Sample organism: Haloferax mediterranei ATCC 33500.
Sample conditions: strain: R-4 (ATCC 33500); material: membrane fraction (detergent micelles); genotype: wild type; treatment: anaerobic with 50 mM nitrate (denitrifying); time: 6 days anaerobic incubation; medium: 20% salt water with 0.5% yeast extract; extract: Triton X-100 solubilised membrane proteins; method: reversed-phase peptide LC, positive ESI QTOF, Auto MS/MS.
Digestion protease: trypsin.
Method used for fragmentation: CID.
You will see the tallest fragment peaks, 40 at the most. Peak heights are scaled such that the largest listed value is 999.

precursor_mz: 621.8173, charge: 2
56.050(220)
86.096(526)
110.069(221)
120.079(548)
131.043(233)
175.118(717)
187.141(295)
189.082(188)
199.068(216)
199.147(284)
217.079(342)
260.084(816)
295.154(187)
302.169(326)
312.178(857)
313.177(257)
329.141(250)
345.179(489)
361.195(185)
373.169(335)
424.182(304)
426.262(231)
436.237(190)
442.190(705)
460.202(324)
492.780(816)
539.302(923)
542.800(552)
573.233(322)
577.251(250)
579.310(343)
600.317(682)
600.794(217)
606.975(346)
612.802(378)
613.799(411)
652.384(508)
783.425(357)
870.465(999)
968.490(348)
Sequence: [Carbamyl]-DTLSMLNIHR
How sure: very likely
Mods: carbamylation on the N-terminus; Molecular formula: C51H87N17O17S; Calculated monoisotopic mass: 1241.6187 Da; Precursor error: +1.1 ppm; Intensity explained: 59%; Backbone bonds with an ion: 8 of 9; Protein match: Large ribosomal subunit protein uL30 (rpl30P, I3R7N8)
Marked peaks: 870.465 -> y7, 539.302 -> y4, 312.178 -> y2, 260.084 -> b2, 175.118 -> y1, 442.190 -> b4-H2O, 542.800 -> y9 2+, 86.096 -> L/I immonium, 652.384 -> y5, 345.179 -> a3, 612.802 -> prec-H2O 2+, 783.425 -> y6, 373.169 -> b3, 302.169 -> internal-TLS, 460.202 -> b4, 573.233 -> b5-H2O, 131.043 -> a1, 110.069 -> H immonium, 295.154 -> y2-NH3